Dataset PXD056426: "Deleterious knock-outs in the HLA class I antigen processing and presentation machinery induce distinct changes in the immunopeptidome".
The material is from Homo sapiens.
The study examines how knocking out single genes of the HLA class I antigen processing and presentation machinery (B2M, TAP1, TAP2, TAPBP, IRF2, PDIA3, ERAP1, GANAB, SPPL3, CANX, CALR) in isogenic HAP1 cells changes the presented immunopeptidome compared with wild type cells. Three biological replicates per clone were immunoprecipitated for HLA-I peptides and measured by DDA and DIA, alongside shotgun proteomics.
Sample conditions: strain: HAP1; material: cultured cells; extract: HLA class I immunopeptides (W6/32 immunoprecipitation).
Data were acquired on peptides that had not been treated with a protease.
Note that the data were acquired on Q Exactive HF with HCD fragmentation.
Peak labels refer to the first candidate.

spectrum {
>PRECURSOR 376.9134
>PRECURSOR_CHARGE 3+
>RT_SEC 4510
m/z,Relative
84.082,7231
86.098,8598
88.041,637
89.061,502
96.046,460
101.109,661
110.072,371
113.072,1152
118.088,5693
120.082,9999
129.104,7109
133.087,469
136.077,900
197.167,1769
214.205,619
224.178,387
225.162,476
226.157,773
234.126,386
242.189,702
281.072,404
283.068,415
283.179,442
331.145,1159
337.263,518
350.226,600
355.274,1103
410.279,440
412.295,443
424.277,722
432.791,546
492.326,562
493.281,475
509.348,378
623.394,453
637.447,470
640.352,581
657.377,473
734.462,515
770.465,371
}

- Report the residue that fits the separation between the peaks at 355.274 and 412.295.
  The gap comes to 57.021. The residue that fits is glycine (G), residue mass 57.021.

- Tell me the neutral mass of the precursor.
  From (m/z − 1.00728) × 3 we get 1127.718 Da.

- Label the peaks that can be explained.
  120.08 = immonium F, 86.10 = immonium L/I, 84.08 = immonium K-NH3, 118.09 = y1, 355.27 = b3, 226.16 = internal PK, 424.28 = b8-NH3^2, 242.19 = b2, 101.11 = a1, 492.33 = b5-NH3, 432.79 = b8^2, 337.26 = b3-H2O, 225.16 = b2-NH3, 637.45 = b6, 412.30 = b4, 283.18 = internal GPK, 224.18 = b2-H2O, 509.35 = b5

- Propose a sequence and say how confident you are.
  KLLGPKINFV
Confidence: firm
Alternatives: none

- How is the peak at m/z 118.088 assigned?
  The signal at m/z 118.088 corresponds to y1, namely the last residue (V), charge 1+.

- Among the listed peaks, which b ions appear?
  b2, b3, b4, b5, b6 and b8.